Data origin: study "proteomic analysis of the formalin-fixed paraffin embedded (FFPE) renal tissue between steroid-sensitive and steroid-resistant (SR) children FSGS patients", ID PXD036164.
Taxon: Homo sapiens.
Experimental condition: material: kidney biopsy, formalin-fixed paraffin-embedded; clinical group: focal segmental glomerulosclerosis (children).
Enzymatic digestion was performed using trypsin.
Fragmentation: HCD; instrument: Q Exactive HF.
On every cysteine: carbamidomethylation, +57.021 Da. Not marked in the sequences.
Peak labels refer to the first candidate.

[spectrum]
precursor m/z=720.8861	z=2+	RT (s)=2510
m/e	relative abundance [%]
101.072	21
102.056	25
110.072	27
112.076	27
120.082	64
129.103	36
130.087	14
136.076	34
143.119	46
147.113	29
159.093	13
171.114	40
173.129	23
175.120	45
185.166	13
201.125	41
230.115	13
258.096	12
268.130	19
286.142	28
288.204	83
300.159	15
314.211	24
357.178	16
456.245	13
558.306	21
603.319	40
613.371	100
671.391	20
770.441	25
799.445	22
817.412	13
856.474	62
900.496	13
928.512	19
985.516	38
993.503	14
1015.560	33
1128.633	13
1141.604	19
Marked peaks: {"y1": 175.120, "y2": 288.204, "y5": 613.371, "y6": 799.445, "y7": 856.474, "y8": 985.516, "y9": 1141.604, "b2": 171.114, "b3": 300.159, "b4": 456.245, "a2": 143.119, "internal EK[+27.9949]-H2O": 268.130, "internal EK[+27.9949]": 286.142, "internal AEK[+27.9949]": 357.178, "imm E": 102.056, "imm W": 159.093}
Likeliest peptide: VAEK[+27.9949]EGWPLDIR
Probability: 0.90
Calculated mass: 1439.7409 Da; Precursor mass error: +11.6 ppm; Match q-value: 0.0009; Neutral mass: 1439.758 Da; Order taken from the database: V1-A2, P8-D10